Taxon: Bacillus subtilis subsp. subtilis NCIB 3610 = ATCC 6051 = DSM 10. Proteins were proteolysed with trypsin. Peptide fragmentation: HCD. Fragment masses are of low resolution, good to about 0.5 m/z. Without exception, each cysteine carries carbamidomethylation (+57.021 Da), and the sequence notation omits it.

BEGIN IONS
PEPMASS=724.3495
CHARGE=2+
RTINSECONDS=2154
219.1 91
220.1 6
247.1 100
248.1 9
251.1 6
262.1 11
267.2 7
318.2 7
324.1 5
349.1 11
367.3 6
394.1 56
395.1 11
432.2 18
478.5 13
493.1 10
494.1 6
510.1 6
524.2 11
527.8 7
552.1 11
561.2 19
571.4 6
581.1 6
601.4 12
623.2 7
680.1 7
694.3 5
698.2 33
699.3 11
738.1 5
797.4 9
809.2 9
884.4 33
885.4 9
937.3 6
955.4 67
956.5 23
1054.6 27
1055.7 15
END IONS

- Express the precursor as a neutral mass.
  Applying (m/z − 1.00728) × 2 yields 1446.684 Da.

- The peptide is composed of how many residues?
  13 residues.

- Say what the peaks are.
  y2 +DK 262.1
y4 +GL 432.2
y5 +E 561.2
y6 +H 698.2
y7 +V 797.4
y8 +S 884.4
y9 +A 955.4
y9^2 478.5
y10 +V 1054.6
y10^2 527.8
y11^2 +F 601.4
b2 +DM 247.1
b3 +F 394.1
b4 +V 493.1
y9-18 937.3
a2 219.1
a6 623.2
b3 13C 395.1
y6 13C 699.3
y8 13C 885.4
y9 13C 956.5
y10 13C 1055.7

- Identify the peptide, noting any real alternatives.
  DMFVASVHEGLDK 99%